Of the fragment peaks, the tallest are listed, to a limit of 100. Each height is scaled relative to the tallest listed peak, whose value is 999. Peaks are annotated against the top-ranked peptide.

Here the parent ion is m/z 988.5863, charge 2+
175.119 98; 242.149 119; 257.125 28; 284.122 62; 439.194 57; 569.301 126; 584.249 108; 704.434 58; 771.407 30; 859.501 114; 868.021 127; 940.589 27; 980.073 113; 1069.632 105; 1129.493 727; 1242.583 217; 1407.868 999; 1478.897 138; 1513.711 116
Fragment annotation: 175.119 -> y1 +R | 940.589 -> y9 | 1069.632 -> y10 +E | 1407.868 -> y13 +PLK | 704.434 -> y13^2 | 1478.897 -> y14 +A | 242.149 -> b2 +LQ | 569.301 -> b6 | 859.501 -> y17-NH3^2 | 980.073 -> p-NH3^2 | 257.125 -> int(QQ)
Assignment: LQQGAAPLKENLAAAVLIR 90%
Formula: C88H154N26O25; Calculated monoisotopic mass: 1975.1578 Da; Mass error: +0.1 ppm; Explained intensity: 57%; Bond coverage: 6 of 18; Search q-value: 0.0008; Taxon: Pseudomonas putida; Order taken from the database: L1-Q2, Q3-A5, P7-K9, N11-I18

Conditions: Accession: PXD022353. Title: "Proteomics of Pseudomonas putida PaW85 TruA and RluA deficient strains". The origin of the sample is Pseudomonas putida KT2440. Digestion was done with trypsin. Note that the instrument was LTQ Orbitrap XL.